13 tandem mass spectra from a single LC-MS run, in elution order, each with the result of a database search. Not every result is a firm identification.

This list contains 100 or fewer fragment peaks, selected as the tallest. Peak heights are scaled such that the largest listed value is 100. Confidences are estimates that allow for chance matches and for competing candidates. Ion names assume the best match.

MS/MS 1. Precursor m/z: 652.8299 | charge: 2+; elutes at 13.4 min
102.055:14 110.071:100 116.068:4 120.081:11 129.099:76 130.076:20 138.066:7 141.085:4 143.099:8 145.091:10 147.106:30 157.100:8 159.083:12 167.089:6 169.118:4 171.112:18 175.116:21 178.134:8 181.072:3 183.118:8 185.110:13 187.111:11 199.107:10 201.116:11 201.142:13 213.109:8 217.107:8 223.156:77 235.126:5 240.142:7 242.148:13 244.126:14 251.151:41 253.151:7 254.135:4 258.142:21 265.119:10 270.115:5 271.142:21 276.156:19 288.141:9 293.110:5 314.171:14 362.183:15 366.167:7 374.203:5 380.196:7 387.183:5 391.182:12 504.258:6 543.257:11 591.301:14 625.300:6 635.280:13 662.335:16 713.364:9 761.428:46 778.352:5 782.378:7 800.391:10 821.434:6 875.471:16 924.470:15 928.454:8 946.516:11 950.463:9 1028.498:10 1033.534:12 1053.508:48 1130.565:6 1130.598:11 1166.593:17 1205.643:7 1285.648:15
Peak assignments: 276.16 y2 +EK | 391.18 y3 +D | 591.30 y5 +SL | 662.34 y6 +A | 924.47 y8 +YV | 1053.51 y9 +E | 1166.59 y10 +I | 251.15 b2 +HI | 380.20 b3 +E | 543.26 b4 +Y | 713.36 b6 +VA | 800.39 b7 +S | 1028.50 b9 +LD | 258.14 y2-18 | 362.18 b3-18 | 782.38 b7-18 | 223.16 a2 | 171.11 internal-VA | 102.06 imm. E | 110.07 imm. H
Sequence: HIEYVASLDEK at M+1
Estimated confidence: 99%

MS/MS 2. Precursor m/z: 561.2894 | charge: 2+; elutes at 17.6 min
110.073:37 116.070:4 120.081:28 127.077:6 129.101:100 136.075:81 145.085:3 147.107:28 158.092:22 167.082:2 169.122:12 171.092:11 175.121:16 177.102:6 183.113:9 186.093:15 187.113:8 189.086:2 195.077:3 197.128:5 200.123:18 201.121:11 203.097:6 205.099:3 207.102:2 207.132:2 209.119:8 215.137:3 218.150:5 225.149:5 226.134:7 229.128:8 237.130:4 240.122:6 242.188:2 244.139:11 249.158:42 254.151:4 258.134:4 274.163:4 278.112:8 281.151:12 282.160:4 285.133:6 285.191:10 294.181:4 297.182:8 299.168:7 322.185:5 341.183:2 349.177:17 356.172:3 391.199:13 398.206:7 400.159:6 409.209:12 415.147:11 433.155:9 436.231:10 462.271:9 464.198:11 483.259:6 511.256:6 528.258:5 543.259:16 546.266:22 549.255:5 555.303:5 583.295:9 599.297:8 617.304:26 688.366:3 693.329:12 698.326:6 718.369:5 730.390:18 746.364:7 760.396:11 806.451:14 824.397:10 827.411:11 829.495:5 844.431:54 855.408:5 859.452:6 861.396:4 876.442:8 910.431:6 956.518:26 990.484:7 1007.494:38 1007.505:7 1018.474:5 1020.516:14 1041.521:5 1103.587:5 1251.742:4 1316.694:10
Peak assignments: 409.21 y3 +FDK | 546.27 y4 +H | 617.30 y5 +A | 730.39 y6 +L | 844.43 y7 +N | 1007.49 y8 +Y | 391.20 b3 +IYN | 859.45 b7 | 129.10 y1-18 | 528.26 y4-18 | 599.30 y5-18 | 827.41 y7-17 | 249.16 a2 | 322.19 internal-LAH | 356.17 internal-AHF | 400.16 internal-HFD | 436.23 internal-NLAH | 110.07 imm. H | 120.08 imm. F | 136.08 imm. Y
Sequence: IYNLAHFDK at M+1
Estimated confidence: 90%

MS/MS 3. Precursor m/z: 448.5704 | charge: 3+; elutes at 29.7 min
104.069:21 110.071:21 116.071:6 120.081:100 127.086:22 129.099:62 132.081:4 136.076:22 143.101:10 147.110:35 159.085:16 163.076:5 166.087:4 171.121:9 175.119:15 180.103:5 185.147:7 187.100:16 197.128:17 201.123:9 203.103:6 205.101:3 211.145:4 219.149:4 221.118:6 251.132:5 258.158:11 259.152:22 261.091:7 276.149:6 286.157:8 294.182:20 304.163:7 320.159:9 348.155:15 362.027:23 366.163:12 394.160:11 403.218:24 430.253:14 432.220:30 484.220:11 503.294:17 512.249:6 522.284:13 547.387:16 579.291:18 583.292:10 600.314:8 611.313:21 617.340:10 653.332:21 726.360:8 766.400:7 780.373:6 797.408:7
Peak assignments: 175.12 y1 +R | 304.16 y2 +E | 432.22 y3 +Q | 579.29 y4 +F | 726.36 y5 +F | 503.29 b4 | 617.34 b5 +N | 120.08 b2-18^2 | 600.31 b5-17
Sequence: KQFVNFFQER at M+1
Estimated confidence: 99%

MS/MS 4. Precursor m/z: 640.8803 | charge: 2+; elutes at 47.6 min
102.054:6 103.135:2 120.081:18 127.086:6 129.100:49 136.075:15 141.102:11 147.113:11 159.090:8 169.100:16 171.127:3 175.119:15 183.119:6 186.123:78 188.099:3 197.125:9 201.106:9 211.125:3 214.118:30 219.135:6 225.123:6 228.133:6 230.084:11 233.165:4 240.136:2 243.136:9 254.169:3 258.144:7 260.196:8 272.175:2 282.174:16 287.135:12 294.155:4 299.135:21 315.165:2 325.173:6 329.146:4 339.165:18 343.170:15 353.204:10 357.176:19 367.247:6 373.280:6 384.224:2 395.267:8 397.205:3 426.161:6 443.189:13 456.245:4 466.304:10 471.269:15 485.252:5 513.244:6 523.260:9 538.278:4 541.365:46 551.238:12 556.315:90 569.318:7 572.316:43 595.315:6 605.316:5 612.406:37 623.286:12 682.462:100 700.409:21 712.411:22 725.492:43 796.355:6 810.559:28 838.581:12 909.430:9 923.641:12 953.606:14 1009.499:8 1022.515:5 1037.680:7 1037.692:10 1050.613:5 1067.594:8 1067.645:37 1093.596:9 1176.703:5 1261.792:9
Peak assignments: 147.11 y1 +K | 260.20 y2 +I | 373.28 y3 +L | 541.37 y5 +PA | 612.41 y6 +A | 725.49 y7 +I | 838.58 y8 +I | 953.61 y9 +D | 1067.65 y10 +N | 214.12 b2 +NV | 443.19 b4 +ND | 129.10 y1-18 | 1050.61 y10-17 | 426.16 b4-17 | 186.12 a2 | 240.14 internal-APA | 329.15 internal-VND | 395.27 internal-IIAP | 456.25 internal-NDII
Sequence: NVNDIIAPALIK
Estimated confidence: 99%

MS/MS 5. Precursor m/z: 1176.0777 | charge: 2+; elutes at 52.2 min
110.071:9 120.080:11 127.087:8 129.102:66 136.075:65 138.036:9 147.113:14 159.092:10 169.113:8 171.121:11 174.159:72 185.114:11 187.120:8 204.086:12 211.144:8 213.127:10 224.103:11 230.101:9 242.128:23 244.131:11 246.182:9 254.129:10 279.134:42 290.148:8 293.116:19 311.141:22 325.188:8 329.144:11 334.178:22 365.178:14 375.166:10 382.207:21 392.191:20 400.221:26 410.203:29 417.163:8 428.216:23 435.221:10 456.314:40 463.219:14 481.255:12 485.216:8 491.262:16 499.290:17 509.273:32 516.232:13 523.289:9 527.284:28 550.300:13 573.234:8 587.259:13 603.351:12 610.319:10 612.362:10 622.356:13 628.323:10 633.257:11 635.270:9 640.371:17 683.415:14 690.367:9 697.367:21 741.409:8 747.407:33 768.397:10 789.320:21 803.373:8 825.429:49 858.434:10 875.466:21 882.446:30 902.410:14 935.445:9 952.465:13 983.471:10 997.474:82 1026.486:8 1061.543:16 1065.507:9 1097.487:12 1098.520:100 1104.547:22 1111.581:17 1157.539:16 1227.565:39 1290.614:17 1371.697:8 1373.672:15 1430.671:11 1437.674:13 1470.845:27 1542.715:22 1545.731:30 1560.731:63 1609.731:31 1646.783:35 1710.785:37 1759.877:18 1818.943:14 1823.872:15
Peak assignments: 147.11 y1 +K | 246.18 y2 +V | 456.31 y4 +PL | 603.35 y5 +M(ox) | 747.41 y7 +GS | 875.47 y8 +Q | 1061.54 y9 +W | 1290.61 y11 +DN | 1437.67 y12 +F | 1609.73 y14 +GD | 1710.79 y15 +T | 1823.87 y16 +I | 1098.52 y20^2 | 329.14 b4 | 428.22 b5 +V | 527.28 b6 +V | 640.37 b7 +I | 741.41 b8 +T | 129.10 y1-18 | 858.43 y8-17 | 1545.73 y14-64 | 1646.78 y15-64 | 224.10 b3-18 | 410.20 b5-18 | 509.27 b6-18 | 622.36 b7-18 | 1157.54 b12-18 | 127.09 a2 | 400.22 a5 | 499.29 a6 | 120.08 imm. F | 159.09 imm. W
Sequence: GPSSVVITGDFDNWQGSM(ox)PLVK at M+1
Estimated confidence: 99%

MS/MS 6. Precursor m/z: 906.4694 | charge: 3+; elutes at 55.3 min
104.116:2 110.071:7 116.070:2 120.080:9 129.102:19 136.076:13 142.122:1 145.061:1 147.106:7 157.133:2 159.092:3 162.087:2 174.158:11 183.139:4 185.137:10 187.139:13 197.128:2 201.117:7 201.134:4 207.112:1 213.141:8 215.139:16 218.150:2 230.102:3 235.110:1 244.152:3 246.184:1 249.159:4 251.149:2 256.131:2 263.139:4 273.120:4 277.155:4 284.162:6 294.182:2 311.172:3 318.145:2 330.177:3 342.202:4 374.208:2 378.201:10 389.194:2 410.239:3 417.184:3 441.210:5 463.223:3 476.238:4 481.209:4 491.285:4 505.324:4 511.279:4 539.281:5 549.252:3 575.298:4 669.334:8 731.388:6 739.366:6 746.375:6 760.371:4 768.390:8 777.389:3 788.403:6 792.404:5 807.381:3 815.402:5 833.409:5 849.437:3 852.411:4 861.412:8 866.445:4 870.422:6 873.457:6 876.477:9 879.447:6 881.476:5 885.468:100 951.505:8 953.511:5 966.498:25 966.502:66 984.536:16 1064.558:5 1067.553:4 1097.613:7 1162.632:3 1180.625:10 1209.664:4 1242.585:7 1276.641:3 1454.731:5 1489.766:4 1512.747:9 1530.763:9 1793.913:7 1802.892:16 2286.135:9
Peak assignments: 218.15 y2 +AK | 476.24 y4 +EE | 575.30 y5 +V | 731.39 y7 +GV | 788.40 y8 +G | 885.47 y9 +P | 984.54 y10 +V | 1097.61 y11 +L | 215.14 b2 +TI | 378.20 b3 +Y | 491.29 b4 +I | 876.48 b8 | 1064.56 b10 +GM | 1276.64 b12 +DP | 129.10 y1-18 | 197.13 b2-18 | 746.38 b7-17 | 256.13 internal-PAS | 273.12 internal-SGQ | 311.17 internal-VPGG | 410.24 internal-PGGVV | 441.21 internal-PASGQ | 539.28 internal-PGGVVE | 136.08 imm. Y
Sequence: TIYISGQIGMDPASGQLVPGGVVEEAK at M+1
Estimated confidence: 99%

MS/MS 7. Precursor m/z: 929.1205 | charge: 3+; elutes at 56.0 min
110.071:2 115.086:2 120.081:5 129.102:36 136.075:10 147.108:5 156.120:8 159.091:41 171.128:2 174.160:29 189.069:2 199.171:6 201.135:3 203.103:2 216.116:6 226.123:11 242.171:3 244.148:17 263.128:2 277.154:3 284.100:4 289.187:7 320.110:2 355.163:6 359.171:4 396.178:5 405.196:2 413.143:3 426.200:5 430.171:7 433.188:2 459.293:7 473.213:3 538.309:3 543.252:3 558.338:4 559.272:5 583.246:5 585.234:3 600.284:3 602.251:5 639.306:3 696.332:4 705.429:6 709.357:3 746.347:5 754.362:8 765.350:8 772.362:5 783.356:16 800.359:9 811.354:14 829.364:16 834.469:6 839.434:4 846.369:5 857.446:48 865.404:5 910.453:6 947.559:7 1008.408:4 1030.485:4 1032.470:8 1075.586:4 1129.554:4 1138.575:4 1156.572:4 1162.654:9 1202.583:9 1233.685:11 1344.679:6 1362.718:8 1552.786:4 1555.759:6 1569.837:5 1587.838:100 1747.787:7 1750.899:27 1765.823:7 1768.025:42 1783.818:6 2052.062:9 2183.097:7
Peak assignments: 459.29 y4 | 705.43 y6 +FV | 834.47 y7 +E | 947.56 y8 +L | 538.31 y9^2 +Q | 1162.65 y10 +S | 1233.69 y11 +A | 1362.72 y12 +E | 1587.84 y14 +PQ | 1750.90 y15 +Y | 2052.06 y18 +GML | 2183.10 y19 +M | 1156.57 y20^2 +E | 359.17 b3 +TAW | 473.21 b4 +N | 602.25 b5 +E | 129.10 y1-18 | 1569.84 y14-18 | 585.23 b5-17 | 320.11 internal-MGM | 355.16 internal-PQE | 426.20 internal-PQEA | 430.17 internal-WNE | 120.08 imm. F | 136.08 imm. Y | 159.09 imm. W
Sequence: TAWNEMGMLYPQEASQLEFVSKPK at M+1
Estimated confidence: 99%

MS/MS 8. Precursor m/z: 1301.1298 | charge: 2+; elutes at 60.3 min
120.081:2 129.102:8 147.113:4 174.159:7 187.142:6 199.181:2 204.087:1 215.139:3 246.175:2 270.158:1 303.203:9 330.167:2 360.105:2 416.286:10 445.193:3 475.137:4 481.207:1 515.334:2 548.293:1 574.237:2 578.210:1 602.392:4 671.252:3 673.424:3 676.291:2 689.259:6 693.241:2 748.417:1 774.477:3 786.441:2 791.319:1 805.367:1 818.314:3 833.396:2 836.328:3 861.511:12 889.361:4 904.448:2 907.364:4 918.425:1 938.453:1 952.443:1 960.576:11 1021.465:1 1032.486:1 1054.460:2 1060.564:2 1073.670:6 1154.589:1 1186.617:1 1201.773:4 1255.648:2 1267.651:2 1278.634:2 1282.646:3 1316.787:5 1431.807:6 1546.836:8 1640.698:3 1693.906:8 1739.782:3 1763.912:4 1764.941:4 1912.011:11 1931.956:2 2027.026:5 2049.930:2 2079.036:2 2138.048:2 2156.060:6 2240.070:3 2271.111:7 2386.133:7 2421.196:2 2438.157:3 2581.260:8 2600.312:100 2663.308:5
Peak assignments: 147.11 y1 +K | 303.20 y3 +GV | 416.29 y4 +L | 602.39 y6 +SV | 673.42 y7 +A | 774.48 y8 +T | 861.51 y9 +S | 960.58 y10 +V | 1073.67 y11 +I | 1316.79 y13 +DK | 1431.81 y14 +D | 1546.84 y15 +D | 1693.91 y16 +F | 1764.94 y17 +A | 1912.01 y18 +F | 2027.03 y19 +D | 2156.06 y20 +E | 2271.11 y21 +D | 2386.13 y22 +D | 215.14 b2 +TL | 330.17 b3 +D | 445.19 b4 +D | 574.24 b5 +E | 689.26 b6 +D | 836.33 b7 +F | 907.36 b8 +A | 1640.70 b14 | 1739.78 b15 +V | 129.10 y1-18 | 2138.05 y20-18 | 671.25 b6-18 | 818.31 b7-18 | 889.36 b8-18 | 187.14 a2 | 360.11 internal-DDE | 481.21 internal-DFAF | 120.08 imm. F
Sequence: TLDDEDFAFDDDKIVSTASVLGVK at M+1
Estimated confidence: 99%

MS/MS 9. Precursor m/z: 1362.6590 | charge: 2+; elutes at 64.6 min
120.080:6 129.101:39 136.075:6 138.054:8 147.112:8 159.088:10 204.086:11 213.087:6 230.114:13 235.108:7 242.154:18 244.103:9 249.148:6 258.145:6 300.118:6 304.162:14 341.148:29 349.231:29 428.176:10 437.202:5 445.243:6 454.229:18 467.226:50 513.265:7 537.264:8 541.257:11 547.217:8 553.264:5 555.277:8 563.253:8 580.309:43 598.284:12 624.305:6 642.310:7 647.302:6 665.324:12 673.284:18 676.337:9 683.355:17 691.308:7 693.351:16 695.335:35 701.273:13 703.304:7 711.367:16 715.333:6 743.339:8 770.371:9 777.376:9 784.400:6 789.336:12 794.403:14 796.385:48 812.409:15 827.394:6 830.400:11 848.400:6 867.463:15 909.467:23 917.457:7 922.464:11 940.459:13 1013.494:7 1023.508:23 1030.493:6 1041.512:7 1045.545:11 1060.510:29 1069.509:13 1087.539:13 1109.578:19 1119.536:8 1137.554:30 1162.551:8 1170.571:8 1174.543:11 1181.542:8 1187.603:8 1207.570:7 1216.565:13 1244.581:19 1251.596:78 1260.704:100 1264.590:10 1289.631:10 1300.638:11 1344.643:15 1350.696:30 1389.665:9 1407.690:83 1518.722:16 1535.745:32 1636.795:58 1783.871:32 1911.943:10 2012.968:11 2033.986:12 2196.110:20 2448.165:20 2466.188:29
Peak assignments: 304.16 y2 +ER | 467.23 y3 +Y | 580.31 y4 +I | 695.34 y5 +D | 796.39 y6 +T | 909.47 y7 +L | 1023.51 y8 +N | 1137.55 y9 +N | 1251.60 y10 +N | 1407.69 y12 +GV | 1535.75 y13 +Q | 1636.80 y14 +T | 1783.87 y15 +F | 2012.97 y17 +TQ | 2466.19 y21 | 258.15 b3 +GLS | 598.28 b6 +PDQ | 711.37 b7 +L | 812.41 b8 +T | 1087.54 b10 +QF | 1119.54 y9-18 | 1389.67 y12-18 | 1518.72 y13-17 | 2448.17 y21-18 | 693.35 b7-18 | 794.40 b8-18 | 922.46 b9-18 | 1170.57 b11-18 | 213.09 internal-PD | 230.11 internal-TQ | 300.12 internal-SPD | 341.15 internal-PDQ | 428.18 internal-SPDQ | 454.23 internal-PDQL | 555.28 internal-PDQLT | 120.08 imm. F | 136.08 imm. Y
Sequence: GLSPDQLTQFTQGVNNNLTDIYER at M+1
Estimated confidence: 90%

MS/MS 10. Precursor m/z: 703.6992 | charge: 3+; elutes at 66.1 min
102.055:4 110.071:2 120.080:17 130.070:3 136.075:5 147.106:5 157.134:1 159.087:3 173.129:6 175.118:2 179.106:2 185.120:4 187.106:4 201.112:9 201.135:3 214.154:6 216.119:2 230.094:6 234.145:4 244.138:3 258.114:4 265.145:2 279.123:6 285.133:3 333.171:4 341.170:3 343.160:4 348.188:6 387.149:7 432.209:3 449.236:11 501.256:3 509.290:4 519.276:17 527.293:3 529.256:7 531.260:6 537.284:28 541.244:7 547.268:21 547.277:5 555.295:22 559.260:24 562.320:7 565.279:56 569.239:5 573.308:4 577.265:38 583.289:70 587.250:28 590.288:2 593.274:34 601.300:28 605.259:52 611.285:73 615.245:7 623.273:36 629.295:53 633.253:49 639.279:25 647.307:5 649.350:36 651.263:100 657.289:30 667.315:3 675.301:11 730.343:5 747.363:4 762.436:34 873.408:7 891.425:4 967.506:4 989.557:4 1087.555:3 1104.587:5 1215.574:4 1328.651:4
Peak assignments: 234.15 y2 +SK | 348.19 y3 +N | 449.24 y4 +T | 562.32 y5 +L | 649.35 y6 +S | 762.44 y7 +I | 989.56 y9 +NL | 1104.59 y10 +D | 747.36 b6 | 891.43 b8 +GS | 432.21 y4-17 | 216.12 y4-18^2 | 1087.56 y10-17 | 730.34 b6-17 | 873.41 b8-18 | 1215.57 b11-18 | 1328.65 b12-18 | 214.15 a2 | 102.06 imm. E | 120.08 imm. F
Sequence: QIETQFGSLDNLISLTNSK at M+1
Estimated confidence: 90%

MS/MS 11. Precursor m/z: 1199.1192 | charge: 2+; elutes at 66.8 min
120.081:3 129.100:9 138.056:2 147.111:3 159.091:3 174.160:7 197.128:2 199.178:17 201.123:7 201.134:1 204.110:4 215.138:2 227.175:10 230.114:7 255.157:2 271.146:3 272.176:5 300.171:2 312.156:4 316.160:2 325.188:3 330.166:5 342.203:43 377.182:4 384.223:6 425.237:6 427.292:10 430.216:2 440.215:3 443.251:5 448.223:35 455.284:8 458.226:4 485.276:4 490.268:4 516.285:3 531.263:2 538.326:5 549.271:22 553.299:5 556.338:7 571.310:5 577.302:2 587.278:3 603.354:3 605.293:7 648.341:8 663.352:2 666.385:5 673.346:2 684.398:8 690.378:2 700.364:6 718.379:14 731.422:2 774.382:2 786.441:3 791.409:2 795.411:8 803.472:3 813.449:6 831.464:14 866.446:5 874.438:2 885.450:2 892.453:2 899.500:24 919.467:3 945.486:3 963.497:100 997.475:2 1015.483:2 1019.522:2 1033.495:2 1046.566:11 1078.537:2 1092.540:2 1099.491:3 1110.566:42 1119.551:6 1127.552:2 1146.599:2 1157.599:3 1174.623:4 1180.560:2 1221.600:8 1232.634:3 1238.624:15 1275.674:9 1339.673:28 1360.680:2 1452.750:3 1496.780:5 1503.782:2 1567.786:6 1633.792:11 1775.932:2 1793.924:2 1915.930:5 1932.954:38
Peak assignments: no ion series assigned
Sequence: no confident match

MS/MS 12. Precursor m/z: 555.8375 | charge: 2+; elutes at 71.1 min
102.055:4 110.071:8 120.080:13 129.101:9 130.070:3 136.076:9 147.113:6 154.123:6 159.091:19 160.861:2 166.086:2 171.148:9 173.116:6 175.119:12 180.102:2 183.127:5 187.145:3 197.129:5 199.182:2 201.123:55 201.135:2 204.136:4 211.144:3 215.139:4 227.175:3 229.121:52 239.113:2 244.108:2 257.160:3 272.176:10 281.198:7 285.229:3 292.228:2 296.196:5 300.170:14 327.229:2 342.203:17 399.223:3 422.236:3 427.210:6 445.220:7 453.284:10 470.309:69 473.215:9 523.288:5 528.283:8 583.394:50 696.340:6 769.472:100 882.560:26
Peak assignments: 175.12 y1 +R | 470.31 y4 +PVV | 583.39 y5 +I | 769.47 y6 +W | 882.56 y7 +L | 229.12 b2 +DL | 342.20 b3 +L | 528.28 b4 +W | 257.16 y2-17 | 453.28 y4-17 | 201.12 a2 | 197.13 internal-PV | 199.18 internal-LL-28 | 211.14 internal-IP | 227.18 internal-LL | 272.18 internal-LW-28 | 296.20 internal-PVV | 300.17 internal-LW | 159.09 imm. W
Sequence: DLLWIPVVR
Estimated confidence: 99%

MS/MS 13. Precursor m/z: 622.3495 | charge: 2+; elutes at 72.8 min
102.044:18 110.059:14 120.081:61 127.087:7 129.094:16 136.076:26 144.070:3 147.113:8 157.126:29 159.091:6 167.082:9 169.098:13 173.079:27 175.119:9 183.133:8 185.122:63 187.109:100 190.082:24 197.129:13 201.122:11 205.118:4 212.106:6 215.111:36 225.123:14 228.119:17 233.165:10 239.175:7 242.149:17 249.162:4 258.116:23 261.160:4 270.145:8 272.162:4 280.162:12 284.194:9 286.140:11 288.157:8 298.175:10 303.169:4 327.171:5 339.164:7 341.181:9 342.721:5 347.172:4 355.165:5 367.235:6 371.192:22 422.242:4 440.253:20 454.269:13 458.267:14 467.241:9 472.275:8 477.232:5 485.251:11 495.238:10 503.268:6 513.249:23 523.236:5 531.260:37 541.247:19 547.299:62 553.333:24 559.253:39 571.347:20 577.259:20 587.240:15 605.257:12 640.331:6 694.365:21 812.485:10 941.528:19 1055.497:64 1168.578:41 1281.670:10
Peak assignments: 190.08 y2 +NG | 303.17 y3 +L | 284.19 b3 +IAV | 458.27 b5 +SS | 571.35 b6 +I | 812.49 b8 +LQ | 941.53 b9 +E | 286.14 y3-17 | 440.25 b5-18 | 553.33 b6-18
Sequence: IAVSSILQELNG
Estimated confidence: 85%
Other candidates: none of these (15%)

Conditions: Proteolysis was carried out with trypsin.